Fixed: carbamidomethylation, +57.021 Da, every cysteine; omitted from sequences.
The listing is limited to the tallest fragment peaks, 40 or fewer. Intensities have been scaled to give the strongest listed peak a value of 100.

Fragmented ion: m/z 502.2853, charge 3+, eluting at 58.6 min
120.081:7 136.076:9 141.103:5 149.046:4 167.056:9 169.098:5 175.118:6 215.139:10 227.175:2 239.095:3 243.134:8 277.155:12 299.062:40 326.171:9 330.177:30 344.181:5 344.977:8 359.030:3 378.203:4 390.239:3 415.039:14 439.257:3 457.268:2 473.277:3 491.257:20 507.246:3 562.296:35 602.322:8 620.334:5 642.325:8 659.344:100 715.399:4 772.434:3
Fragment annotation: y1 +R = 175.12, y4 +SQT = 491.26, y5 +A = 562.30, y6 +P = 659.34, y6++ = 330.18, y7 +L = 772.43, b2 +LE = 243.13, b3 +T = 344.18, b4 +L = 457.27, b5 +Y = 620.33, y6-NH3 = 642.33, y7-NH3++ = 378.20, b3-H2O = 326.17, b4-H2O = 439.26, b5-H2O = 602.32, b6-H2O = 715.40, a2 = 215.14, internal PA-CO = 141.10, internal PA = 169.10, internal LL = 227.18, internal LY = 277.16, internal LYL = 390.24, internal ETLY = 507.25, immonium Y = 136.08
Sequences that fit:
1) LETLYLLPASQTR | 99%
Modifications: none
Chemical formula: C68H113N17O21
Monoisotopic mass: 1503.8297 Da
Precursor error: +2.9 ppm
Share of listed intensity explained: 77%
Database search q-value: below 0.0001
Organism: Brucella abortus
Precursor neutral mass: 1503.834 Da

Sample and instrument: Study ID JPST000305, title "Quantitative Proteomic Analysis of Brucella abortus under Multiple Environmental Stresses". The sample under study is from Brucella abortus. Sample conditions: strain: 104-M; material: cells. Cleavage enzyme: trypsin. Source instrument: Q Exactive.